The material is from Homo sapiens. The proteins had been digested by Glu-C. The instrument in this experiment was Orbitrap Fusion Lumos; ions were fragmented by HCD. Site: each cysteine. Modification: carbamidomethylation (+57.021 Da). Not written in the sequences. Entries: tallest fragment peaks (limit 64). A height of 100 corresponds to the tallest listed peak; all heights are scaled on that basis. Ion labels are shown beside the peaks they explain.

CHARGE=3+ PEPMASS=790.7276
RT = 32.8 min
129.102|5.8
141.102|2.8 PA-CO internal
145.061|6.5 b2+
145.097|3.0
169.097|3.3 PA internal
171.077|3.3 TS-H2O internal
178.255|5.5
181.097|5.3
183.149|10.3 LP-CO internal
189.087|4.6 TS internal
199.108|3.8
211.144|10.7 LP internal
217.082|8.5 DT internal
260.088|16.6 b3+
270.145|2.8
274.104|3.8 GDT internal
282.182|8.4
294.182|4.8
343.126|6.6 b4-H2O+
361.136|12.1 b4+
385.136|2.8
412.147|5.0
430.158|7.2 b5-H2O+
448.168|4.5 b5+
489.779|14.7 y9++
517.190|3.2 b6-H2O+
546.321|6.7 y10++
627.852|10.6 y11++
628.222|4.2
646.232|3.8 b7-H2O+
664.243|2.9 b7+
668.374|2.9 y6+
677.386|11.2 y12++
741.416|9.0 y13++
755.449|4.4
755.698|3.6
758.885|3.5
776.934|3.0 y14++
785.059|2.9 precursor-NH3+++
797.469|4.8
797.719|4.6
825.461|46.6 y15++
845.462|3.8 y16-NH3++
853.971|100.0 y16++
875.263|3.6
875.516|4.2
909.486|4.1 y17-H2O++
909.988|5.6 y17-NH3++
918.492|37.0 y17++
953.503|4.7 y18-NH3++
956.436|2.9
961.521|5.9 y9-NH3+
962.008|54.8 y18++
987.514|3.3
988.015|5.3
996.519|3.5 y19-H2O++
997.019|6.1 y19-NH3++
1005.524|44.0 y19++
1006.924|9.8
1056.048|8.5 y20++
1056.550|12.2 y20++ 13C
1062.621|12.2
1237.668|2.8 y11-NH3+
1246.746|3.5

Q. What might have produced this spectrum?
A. SGDTSSEGPAQVYLPGRGPPLRE - very high, 99%

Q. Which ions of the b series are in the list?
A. b2, b3, b4, b5 and b7.

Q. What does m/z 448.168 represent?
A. The peak at m/z 448.168 comes from b5+, that is, the first 5 residues (SGDTS), charge 1+.

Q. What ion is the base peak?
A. Assignment for m/z 853.971: y16++, i.e. the last 16 residues (GPAQVYLPGRGPPLRE), charge 2+.

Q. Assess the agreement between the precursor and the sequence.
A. Theoretical m/z = 790.7277, thus error = -0.1 ppm.